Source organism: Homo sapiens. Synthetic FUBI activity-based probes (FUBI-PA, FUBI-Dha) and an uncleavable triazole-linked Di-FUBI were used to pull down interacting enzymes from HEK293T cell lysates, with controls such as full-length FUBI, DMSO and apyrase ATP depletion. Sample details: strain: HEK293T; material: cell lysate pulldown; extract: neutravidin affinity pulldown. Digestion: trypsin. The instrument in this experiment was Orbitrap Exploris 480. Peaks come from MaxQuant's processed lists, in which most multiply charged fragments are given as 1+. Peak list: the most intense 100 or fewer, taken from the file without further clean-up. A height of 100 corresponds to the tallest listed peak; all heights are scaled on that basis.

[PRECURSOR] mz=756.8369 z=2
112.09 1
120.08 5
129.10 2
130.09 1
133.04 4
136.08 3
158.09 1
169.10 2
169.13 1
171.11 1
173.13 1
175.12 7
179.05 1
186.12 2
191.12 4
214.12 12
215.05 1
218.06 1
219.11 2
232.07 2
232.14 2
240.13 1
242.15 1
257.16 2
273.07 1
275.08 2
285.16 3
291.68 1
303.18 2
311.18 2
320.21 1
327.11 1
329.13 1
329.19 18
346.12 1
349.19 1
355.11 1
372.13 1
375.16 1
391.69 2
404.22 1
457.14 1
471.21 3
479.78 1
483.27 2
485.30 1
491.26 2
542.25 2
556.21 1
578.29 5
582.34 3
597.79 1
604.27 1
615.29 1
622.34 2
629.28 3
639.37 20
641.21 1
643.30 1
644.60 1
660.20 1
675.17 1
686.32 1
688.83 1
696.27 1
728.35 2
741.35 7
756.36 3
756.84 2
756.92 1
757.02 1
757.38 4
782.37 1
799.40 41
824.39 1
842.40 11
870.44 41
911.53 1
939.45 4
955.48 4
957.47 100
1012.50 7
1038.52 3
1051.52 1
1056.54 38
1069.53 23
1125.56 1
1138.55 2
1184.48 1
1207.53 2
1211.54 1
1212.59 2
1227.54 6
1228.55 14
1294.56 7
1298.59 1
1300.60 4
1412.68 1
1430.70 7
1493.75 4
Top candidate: AFSC(triox)VSAC(cam)GPRPGR
Probability: 0.90
Formula: C60H97N21O21S2; Theoretical neutral mass: 1511.6609 Da; Error: -1.1 ppm; Intensity explained: 64%; Bonds covered: 12 of 13; Precursor neutral mass: 1511.659 Da
Fragment assignments:
112.09: Imm-R-NH3
120.08: Imm-F
133.04: Imm-C(cam)
158.09: y1-NH3
175.12: y1
191.12: a2
218.06: internal-C(cam)G
219.11: b2
232.07: internal-AC(cam)
232.14: y2
311.18: y3-H2O
329.19: y3
391.69: y7-NH3++
457.14: b4
471.21: internal-C(cam)GPR
485.30: y4
556.21: b5
582.34: y5
604.27: y11++
622.34: y6-NH3
639.37: y6
696.27: b7-H2O
756.84: precursor++
782.37: y7-NH3
799.40: y7
870.44: y8
939.45: y9-H2O
957.47: y9
1038.52: y10-H2O
1056.54: y10
1184.48: b11
1207.53: y11
1294.56: y12